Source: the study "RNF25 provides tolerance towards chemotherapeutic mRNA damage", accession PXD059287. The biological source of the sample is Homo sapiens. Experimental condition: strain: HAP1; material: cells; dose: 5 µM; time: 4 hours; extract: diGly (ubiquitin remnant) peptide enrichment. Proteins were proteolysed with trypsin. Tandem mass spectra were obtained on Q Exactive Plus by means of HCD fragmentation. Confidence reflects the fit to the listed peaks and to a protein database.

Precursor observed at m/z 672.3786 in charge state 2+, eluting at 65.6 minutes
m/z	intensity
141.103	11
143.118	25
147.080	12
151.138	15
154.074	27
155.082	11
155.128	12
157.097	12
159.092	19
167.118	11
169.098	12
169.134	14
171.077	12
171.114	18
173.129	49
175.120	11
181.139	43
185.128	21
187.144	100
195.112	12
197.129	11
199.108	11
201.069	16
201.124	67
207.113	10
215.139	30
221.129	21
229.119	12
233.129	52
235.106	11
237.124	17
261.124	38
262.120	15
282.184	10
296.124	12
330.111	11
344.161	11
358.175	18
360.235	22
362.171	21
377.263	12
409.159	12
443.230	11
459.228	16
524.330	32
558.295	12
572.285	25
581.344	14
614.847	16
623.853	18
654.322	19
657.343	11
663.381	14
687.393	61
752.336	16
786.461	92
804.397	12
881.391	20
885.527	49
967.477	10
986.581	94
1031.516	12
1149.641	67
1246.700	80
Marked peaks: y1 +R[+6.0201] at 181.14, y3 +PV at 377.26, y4 +F at 524.33, y5 +Y at 687.39, y6 +V at 786.46, y7 +V at 885.53, y8 +T at 986.58, y9 +Y at 1149.64, y10 +P at 1246.70, y10^2 at 623.85, b2 +PP at 195.11, b3 +Y at 358.18, b4 +T at 459.23, b5 +V at 558.30, b8 +VYF at 967.48, y3-17 at 360.24, y10-18^2 at 614.85, a2 at 167.12, parent-18^2 at 663.38, int(PV-28) at 169.13, int(TV-28) at 173.13, int(PV) at 197.13, int(TV) at 201.12, int(PY-28) at 233.13, int(PY) at 261.12, int(PYT-18) at 344.16, int(PYT) at 362.17
Proposed peptide: PPYTVVYFPVR[+6.0201]
Est. probability: 99%
Precursor error: +3.4 ppm; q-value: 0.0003; Source protein: Glutathione S-transferase P (GSTP1, P09211); Species: Homo sapiens; Measured neutral mass: 1342.743 Da